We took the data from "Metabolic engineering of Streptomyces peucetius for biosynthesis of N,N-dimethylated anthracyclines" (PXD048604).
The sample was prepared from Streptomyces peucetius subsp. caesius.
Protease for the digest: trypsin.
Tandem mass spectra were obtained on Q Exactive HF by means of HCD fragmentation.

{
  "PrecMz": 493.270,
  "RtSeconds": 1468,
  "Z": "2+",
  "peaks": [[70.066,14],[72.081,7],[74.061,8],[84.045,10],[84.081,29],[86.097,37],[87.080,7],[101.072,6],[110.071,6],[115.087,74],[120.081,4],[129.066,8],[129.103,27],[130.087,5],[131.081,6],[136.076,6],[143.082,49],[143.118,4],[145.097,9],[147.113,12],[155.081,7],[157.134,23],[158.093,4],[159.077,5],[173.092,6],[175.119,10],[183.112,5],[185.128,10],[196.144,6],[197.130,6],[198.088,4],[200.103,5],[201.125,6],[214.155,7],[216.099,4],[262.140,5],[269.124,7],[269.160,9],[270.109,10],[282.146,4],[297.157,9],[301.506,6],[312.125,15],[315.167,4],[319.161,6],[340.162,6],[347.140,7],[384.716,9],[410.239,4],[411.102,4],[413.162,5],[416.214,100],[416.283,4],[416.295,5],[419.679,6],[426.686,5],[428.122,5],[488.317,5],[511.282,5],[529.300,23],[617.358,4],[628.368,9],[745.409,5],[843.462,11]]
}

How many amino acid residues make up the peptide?
Length: 11 residues.

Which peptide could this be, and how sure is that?
1. AAGGTVLPGDK | 99%

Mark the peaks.
416.214 = y4; 115.087 = a2; 143.082 = b2; 86.097 = L/I immonium; 84.081 = K-NH3 immonium; 129.103 = y1-H2O; 529.300 = y5; 70.066 = P immonium; 147.113 = y1; 843.462 = y9; 270.109 = int(PGD); 384.716 = y8-H2O(2+); 628.368 = y6; 74.061 = T immonium; 129.066 = int(AG); 155.081 = int(PG); 72.081 = V immonium; 101.072 = int(AG-CO); 131.081 = int(GT-CO); 201.125 = int(TV); 319.161 = y3; 340.162 = b5-H2O; 159.077 = int(GT); 200.103 = b3; 511.282 = y5-H2O; 183.112 = int(TV-H2O); 130.087 = y1-NH3; 262.140 = y2; 198.088 = int(GGT-H2O); 315.167 = int(GGTV); 216.099 = int(GGT)

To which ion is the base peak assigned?
The ion at m/z 416.214 is y4, corresponding to the last 4 residues (PGDK), charge 1+.

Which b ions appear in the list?
b2 and b3.